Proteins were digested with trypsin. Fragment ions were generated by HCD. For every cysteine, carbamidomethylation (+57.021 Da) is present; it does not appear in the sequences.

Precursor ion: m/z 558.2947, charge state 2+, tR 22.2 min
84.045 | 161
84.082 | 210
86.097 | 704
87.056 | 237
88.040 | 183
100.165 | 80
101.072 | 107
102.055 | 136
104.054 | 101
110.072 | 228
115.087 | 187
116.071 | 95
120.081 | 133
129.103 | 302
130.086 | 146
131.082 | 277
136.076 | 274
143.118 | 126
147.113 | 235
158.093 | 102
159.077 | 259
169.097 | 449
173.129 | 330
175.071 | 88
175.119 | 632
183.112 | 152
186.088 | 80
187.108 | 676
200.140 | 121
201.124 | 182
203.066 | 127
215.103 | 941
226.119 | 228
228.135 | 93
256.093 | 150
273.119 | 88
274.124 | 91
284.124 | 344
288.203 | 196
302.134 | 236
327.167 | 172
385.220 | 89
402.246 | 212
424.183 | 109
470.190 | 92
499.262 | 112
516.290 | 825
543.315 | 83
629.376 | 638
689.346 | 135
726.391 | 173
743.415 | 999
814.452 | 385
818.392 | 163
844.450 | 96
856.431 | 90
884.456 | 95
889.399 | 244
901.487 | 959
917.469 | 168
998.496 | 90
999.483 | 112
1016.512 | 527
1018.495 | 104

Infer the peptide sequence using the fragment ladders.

Taking the precursor at m/z 558.2947 with its charge of 2+, we get a neutral mass of 1114.575 Da.

The y ladder begins at 19.018 (water plus a proton) and is read from the C-terminus:
y1 175.119: +156.101 = R
y2 288.203: +113.084 = L/I
y3 402.246: +114.043 = N
y4 516.290: +114.044 = N
y5 629.376: +113.086 = L/I
y6 743.415: +114.039 = N
y7 814.452: +71.037 = A
y8 901.487: +87.035 = S
y9 1016.512: +115.025 = D
From the final y ion to the whole peptide (MH+): 99.07 = V

b ladder, read from the N-terminal end, beginning with a proton (1.007):
b2 215.103: +214.096 = tentatively D + V, order unknown
b3 302.134: +87.031 = S

Peptide matched to the spectrum: VDSANLNNIR, computed mass 1114.573 Da. Caveat: nothing in these steps tells L from I.

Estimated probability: 0.99
Interpreted peaks:
ion	m/z
Imm-L/I	86.10
Imm-N	87.06
Imm-D	88.04
int. SA-CO	131.08
y1-NH3	158.09
int. SA	159.08
int. DS-CO	175.07
y1	175.12
int. AN	186.09
a2	187.11
int. NL-CO	200.14
int. DS	203.07
b2	215.10
int. NL	228.14
int. SAN	273.12
b3-H2O	284.12
y2	288.20
b3	302.13
y3-NH3	385.22
y3	402.25
b5-NH3	470.19
y4-NH3	499.26
y4	516.29
y5	629.38
y6-NH3	726.39
y6	743.42
y7	814.45
y8-NH3	884.46
y8	901.49
y9-H2O	998.50
y9-NH3	999.48
y9	1016.51